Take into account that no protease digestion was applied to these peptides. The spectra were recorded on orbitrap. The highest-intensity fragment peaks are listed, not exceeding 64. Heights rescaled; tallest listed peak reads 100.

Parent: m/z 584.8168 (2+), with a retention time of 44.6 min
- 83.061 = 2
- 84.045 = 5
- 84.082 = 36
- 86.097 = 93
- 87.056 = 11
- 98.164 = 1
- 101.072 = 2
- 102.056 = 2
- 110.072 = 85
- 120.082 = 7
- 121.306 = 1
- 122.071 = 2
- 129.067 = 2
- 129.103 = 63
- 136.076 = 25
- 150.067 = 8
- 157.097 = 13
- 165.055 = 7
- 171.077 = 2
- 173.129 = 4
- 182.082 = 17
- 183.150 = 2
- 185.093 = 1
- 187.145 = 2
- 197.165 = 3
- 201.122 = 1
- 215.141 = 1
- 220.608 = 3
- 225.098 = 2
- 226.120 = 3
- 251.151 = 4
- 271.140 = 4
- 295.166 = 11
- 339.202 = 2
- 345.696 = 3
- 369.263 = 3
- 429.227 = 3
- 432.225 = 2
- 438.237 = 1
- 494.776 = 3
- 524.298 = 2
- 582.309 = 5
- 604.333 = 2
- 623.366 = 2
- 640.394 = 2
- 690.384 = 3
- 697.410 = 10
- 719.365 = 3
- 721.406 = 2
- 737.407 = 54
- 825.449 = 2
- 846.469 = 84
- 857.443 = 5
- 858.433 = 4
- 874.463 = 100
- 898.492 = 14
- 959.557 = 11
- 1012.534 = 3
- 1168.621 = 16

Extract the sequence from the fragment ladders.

Given a precursor m/z of 584.8168 and a charge of 2+, the neutral mass equals 1167.619 Da.

y series (read from the C-terminus; start 19.018, water plus a proton):
y1 182.082: +163.064 = Y
y2 295.166: +113.084 = L/I
y3 432.225: +137.059 = H
y? 898.492: +466.267 = an open gap
y? 1012.534: +114.042 = N
Final y -> MH+: 156.09 = a gap (could be R, or G + V, in either order)

The b series is read from the N-terminus and starts from a proton (1.007):
b? 157.097: +156.090 = a gap (could be R, or G + V, in either order)
b? 271.140: +114.043 = N
b? 524.298: +253.158 = a gap (could be P + R, in either order)
b? 623.366: +99.068 = V
b? 737.407: +114.041 = N
b? 874.463: +137.056 = H
Interval from the last b ion to the full peptide (MH+ less H2O): 276.15 = a gap (could be L/I + Y, in either order)

What the steps support is [156.090 Da]N[253.158 Da]VNHLY; they leave the rest open. Any L could be I.

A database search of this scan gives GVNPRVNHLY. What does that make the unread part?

GV accounts for the 156.090 gap (calc. 156.090).
PR accounts for the 253.158 gap (calc. 253.154).
The peptide's calculated mass is 1167.615 Da.

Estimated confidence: confident
Interpreted peaks: [(874.463, "b_8"), (86.097, "imm(L/I)"), (110.072, "imm(H)"), (846.469, "a_8"), (129.103, "a_2"), (737.407, "b_7"), (136.076, "imm(Y)"), (182.082, "y_1"), (1168.621, "precursor"), (898.492, "y_7"), (157.097, "b_2"), (295.166, "y_2"), (87.056, "imm(N)"), (857.443, "b_8-NH3"), (271.140, "b_3"), (251.151, "int. HL"), (1012.534, "y_8"), (429.227, "b_8-NH3²⁺"), (623.366, "b_6"), (604.333, "int. PRVNH"), (432.225, "y_3"), (524.298, "b_5")]